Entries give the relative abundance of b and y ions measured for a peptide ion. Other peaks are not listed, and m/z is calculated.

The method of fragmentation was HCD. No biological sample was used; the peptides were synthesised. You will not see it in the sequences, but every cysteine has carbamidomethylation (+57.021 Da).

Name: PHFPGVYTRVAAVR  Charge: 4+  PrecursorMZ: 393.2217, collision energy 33
468.2747[100.0] "y8²⁺"
235.1190[61.1] "b2"
386.7430[34.4] "y7²⁺"
536.2616[24.9] "b5"
382.1874[19.4] "b3"
175.1190[14.4] "y1"
546.3196[14.2] "y10²⁺"
517.8089[12.0] "y9²⁺"
515.3300[8.7] "y5"
416.2616[6.8] "y4"
336.2192[4.0] "y6²⁺"
345.2245[3.7] "y3"
635.3300[3.0] "b6"
594.8460[1.7] "y11²⁺"
274.1874[1.5] "y2"
268.6344[1.2] "b5²⁺"
240.1237[0.9] "b4²⁺"
396.8998[0.6] "y11³⁺"
258.1645[0.6] "y7³⁺"
312.5189[0.5] "y8³⁺"
191.5973[0.2] "b3²⁺"
668.3802[0.2] "y12²⁺"
479.2401[0.1] "b4"

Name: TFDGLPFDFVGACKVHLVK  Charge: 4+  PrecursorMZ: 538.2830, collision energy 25
539.6254[100.0] "y14³⁺"
808.9345[82.1] "y14²⁺"
686.8739[60.1] "y12²⁺"
506.2920[59.3] "y9²⁺"
555.8262[32.2] "y10²⁺"
629.3605[28.1] "y11²⁺"
760.4081[24.5] "y13²⁺"
534.2559[23.1] "b5"
249.1234[15.7] "b2"
631.3086[11.1] "b6"
421.1718[9.3] "b4"
893.4039[8.0] "b8"
1040.4724[5.9] "b9"
370.8866[5.2] "y10³⁺"
1011.5768[5.1] "y9"
364.1503[5.0] "b3"
419.9094[4.7] "y11³⁺"
865.4766[4.3] "y15²⁺"
147.1128[3.8] "y1"
246.1812[3.2] "y2"
496.3242[3.0] "y4"
458.2517[2.8] "y12³⁺"
577.3201[2.8] "y15³⁺"
477.7813[2.8] "y8²⁺"
595.3926[2.7] "y5"
723.4875[2.2] "y6"
883.5182[2.0] "y7"
359.2653[1.7] "y3"
683.6924[1.6] "y18³⁺"
507.2745[1.4] "y13³⁺"
778.3661[1.2] "b14²⁺"
778.3770[1.2] "b7"
442.2628[1.1] "y7²⁺"
893.9873[1.0] "y16²⁺"
954.5554[0.9] "y8"

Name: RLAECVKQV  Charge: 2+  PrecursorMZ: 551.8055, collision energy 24
857.4662[100.0] "b7"
493.2660[76.3] "b8²⁺"
729.3712[37.3] "b6"
246.1448[30.2] "y2"
374.2398[10.6] "y3"
470.2722[5.0] "b4"
630.3028[5.0] "b5"
429.2367[3.4] "b7²⁺"
341.2296[2.2] "b3"
633.3389[2.0] "y5"

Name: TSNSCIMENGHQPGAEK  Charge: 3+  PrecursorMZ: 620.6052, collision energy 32
501.2667[100.0] "y5"
599.2695[40.4] "y11²⁺"
189.0870[40.2] "b2"
655.8115[29.3] "y12²⁺"
779.3428[27.6] "y14²⁺"
735.8268[23.1] "y13²⁺"
147.1128[22.3] "y1"
1197.5317[22.2] "y11"
836.3643[22.1] "y15²⁺"
937.4486[17.6] "y9"
1066.4912[15.3] "y10"
276.1554[10.6] "y2"
823.4057[10.3] "y8"
629.3253[10.1] "y6"
533.7493[9.5] "y10²⁺"
766.3842[8.5] "y7"
469.2279[7.1] "y9²⁺"
390.1619[6.7] "b4"
347.1925[6.6] "y3"
1310.6157[6.2] "y12"
879.8803[6.0] "y16²⁺"
383.6957[5.7] "y7²⁺"
404.2140[4.8] "y4"
303.1299[3.1] "b3"
315.1663[2.3] "y6²⁺"
412.2065[2.2] "y8²⁺"